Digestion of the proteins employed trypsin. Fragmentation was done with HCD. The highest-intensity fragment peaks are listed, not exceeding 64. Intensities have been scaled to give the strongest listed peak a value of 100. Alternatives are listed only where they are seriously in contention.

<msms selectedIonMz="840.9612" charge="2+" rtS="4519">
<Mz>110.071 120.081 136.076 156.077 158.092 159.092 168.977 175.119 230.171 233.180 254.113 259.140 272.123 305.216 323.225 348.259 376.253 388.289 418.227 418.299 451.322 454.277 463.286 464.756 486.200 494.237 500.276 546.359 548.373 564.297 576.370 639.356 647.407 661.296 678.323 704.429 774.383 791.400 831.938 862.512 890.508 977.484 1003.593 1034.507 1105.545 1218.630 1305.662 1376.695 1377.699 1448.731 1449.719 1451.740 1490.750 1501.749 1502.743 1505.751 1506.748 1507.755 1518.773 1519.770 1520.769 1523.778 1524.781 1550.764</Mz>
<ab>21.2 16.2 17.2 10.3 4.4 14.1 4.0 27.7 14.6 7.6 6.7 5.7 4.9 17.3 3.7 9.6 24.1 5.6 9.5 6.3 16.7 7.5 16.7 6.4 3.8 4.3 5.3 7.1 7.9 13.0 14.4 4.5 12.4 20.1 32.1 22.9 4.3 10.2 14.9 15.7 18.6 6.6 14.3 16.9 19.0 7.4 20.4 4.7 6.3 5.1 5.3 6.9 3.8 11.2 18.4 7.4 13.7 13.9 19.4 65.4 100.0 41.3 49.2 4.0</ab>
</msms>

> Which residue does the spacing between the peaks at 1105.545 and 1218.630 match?
The match is leucine or isoleucine (L/I): gap 113.085, residue mass 113.084.

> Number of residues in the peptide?
13 residues in total.

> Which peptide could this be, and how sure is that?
{"[TMTpro]-ASLAGWLPSSMTR": 0.99}

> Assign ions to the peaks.
- y(1)+, 175.12
- y(4)+, 494.24
- y(6)+, 678.32
- y(7)+, 791.40
- y(8)+, 977.48
- y(9)+, 1034.51
- y(10)+, 1105.55
- y(11)+, 1218.63
- y(12)+, 1305.66
- b(1)+, 376.25
- b(2)+, 463.29
- b(3)+, 576.37
- b(4)+, 647.41
- b(5)+, 704.43
- b(6)+, 890.51
- b(7)+, 1003.59
- y(1)-NH3+, 158.09
- y(2)-NH3+, 259.14
- y(6)-NH3+, 661.30
- y(7)-NH3+, 774.38
- a(1)+, 348.26
- a(3)+, 548.37
- a(6)+, 862.51
- prec-H2O++, 831.94
- int PSS-H2O, 254.11
- int PSS, 272.12
- W immonium, 159.09
- intact tag, 305.22

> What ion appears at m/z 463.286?
Peak at m/z 463.286, assigned b(2)+: the first 2 residues (AS), charge 1+.

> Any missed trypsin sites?
No missed cleavages.